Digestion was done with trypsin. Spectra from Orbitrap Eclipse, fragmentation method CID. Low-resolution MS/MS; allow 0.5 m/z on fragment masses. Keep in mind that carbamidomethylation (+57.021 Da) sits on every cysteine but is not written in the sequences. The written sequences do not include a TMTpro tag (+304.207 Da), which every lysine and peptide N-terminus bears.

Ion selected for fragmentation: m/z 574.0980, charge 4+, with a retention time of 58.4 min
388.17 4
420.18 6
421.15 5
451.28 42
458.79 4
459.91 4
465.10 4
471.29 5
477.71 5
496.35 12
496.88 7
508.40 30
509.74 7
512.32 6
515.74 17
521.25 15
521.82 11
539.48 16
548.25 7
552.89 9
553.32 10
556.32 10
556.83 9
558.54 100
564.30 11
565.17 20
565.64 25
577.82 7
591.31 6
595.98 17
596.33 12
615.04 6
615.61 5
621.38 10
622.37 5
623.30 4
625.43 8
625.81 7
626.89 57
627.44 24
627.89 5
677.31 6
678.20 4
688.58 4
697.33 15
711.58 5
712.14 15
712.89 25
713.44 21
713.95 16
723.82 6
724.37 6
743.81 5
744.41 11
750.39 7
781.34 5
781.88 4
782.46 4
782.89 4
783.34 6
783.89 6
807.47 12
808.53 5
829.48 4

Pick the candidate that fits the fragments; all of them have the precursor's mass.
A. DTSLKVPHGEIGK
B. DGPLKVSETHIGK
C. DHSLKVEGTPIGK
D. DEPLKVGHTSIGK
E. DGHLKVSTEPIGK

Result: A, DTSLKVPHGEIGK.

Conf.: 0.99
Fragment annotation: y1 at 451.28; y2 at 508.40; y3 at 621.38; y4 at 750.39; y5 at 807.47; b1 at 420.18; b6++ at 626.89; b8++ at 744.41; b10+++ at 558.54; b11+++ at 596.33; b2 or y7++ at 521.25; y3 isotope at 622.37; y5 isotope at 808.53